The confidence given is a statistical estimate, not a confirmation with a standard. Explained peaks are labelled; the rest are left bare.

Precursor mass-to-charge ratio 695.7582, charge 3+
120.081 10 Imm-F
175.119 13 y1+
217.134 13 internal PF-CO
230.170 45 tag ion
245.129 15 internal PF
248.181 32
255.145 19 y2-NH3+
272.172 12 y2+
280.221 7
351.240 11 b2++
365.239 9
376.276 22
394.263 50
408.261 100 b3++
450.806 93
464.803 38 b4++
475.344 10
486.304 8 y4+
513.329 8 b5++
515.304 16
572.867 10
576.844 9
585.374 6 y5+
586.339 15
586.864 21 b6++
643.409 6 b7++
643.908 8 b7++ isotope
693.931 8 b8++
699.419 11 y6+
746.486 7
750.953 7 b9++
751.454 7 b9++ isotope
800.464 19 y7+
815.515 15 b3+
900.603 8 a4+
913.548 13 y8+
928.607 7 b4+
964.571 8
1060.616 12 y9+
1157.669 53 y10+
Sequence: (tmt)-K(tmt)NNLPFLTNVTLPR
Probability: 0.99
Modified residues: a TMT 6/10/11-plex tag on the N-terminus and a TMT 6/10/11-plex tag on K1; Monoisotopic mass: 2084.2512 Da; Precursor error: +0.8 ppm; Protein match: Acyl-CoA:lysophosphatidylglycerol acyltransferase 1 (LPGAT1, Q92604); Location: 201-214; Observed mass: 2084.253 Da; Stretches of unproven order: K1-N2, T11-L12

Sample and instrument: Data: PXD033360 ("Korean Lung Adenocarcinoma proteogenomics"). Sample species: Homo sapiens. Proteins were proteolysed with trypsin. Instrument: Q Exactive; fragmentation: HCD.